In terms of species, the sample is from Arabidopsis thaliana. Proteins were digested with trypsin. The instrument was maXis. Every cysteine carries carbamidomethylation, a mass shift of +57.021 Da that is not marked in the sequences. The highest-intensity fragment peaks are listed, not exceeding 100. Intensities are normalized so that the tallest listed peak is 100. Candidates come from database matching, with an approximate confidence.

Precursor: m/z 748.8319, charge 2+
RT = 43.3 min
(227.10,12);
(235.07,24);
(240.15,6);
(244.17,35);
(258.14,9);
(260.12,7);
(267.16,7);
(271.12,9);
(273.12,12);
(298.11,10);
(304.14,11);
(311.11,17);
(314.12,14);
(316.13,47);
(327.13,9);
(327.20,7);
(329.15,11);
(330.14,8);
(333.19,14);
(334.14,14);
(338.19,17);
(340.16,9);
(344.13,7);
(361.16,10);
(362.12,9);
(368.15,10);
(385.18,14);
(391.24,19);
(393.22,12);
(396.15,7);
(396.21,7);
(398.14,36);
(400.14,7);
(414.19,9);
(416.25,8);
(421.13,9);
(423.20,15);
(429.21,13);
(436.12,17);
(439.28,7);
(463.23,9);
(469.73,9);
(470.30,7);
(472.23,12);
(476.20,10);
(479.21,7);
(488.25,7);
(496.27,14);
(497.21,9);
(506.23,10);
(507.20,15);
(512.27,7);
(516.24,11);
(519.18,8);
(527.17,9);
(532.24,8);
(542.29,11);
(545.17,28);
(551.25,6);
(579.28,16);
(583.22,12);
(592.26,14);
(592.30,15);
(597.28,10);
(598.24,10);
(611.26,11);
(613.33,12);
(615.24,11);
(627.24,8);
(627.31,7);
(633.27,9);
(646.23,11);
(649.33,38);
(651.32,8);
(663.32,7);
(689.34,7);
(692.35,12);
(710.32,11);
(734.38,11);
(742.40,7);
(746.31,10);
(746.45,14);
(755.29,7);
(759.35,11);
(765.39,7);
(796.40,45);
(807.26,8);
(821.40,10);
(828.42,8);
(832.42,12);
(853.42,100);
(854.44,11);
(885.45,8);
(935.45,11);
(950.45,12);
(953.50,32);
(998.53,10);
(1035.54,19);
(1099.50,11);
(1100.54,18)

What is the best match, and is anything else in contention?
M(ox)SYM(ox)VGFGSNFPK
Conf.: secure

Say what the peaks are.
235.07 b2, 244.17 y2, 334.14 b3-CH4SO, 391.24 y3, 398.14 b3, 488.25 y4-NH3, 527.17 b4-H2O, 545.17 b4, 649.33 y6, 796.40 y7, 853.42 y8, 935.45 y9-NH3